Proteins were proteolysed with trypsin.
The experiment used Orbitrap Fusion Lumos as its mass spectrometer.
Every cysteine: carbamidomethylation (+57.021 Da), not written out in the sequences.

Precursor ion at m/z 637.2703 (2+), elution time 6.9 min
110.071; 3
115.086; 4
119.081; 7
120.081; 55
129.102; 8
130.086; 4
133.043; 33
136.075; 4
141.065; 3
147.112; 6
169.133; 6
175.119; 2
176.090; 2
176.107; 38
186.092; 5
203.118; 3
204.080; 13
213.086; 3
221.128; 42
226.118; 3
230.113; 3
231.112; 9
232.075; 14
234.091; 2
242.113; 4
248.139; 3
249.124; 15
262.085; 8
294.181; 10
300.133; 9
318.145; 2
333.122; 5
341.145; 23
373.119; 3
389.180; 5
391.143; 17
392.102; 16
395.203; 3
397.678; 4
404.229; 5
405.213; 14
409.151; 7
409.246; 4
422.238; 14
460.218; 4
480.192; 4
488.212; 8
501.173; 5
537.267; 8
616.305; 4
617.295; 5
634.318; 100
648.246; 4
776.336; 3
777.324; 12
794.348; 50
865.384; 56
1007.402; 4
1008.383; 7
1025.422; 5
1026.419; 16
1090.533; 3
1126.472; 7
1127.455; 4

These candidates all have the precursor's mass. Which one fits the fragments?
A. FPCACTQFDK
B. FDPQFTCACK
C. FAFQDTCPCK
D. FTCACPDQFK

The answer is D.

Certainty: confident, 99%
Matched peaks:
120.081  imm(F)
129.102  y1-H2O
130.086  y1-NH3
133.043  imm(C(cam))
147.112  y1
204.080  int. CA-CO
213.086  int. PD
221.128  a2
231.112  b2-H2O
232.075  int. CA
234.091  int. TC-CO
249.124  b2
262.085  int. TC
294.181  y2
333.122  int. TCA
341.145  int. PDQ
373.119  int. CPD
391.143  b3-H2O
397.678  y6^2
404.229  y3-H2O
405.213  y3-NH3
409.151  b3
422.238  y3
480.192  b4
488.212  int. PDQF
501.173  int. CPDQ
537.267  y4
616.305  y5-H2O
617.295  y5-NH3
634.318  y5
776.336  y6-H2O
777.324  y6-NH3
794.348  y6
865.384  y7
1007.402  y8-H2O
1008.383  y8-NH3
1025.422  y8
1126.472  y9